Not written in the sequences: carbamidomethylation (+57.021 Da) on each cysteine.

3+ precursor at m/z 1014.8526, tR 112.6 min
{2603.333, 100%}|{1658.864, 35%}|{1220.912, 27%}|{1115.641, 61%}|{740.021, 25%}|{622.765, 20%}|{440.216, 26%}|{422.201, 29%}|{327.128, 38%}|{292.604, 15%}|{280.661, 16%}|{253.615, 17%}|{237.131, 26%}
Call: (pyro)-QQSLDQQFANLKADDEISEQLAQLKAK [uncertain, 60%]
Labelled peaks: 2603.333 y_23; 1115.641 y_10; 327.128 b_3; 1658.864 y_15; 422.201 b_4-H2O; 440.216 b_4

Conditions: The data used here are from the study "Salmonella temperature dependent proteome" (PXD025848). The sample comes from Salmonella enterica subsp. enterica serovar Typhimurium str. 14028S. Conditions of this sample: strain: 14028s (NCTC 12023); genotype: wild type; material: whole cell lysate; treatment: growth temperature 20 °C; medium: LB medium. Protease: trypsin. Tandem mass spectra were obtained on Q Exactive.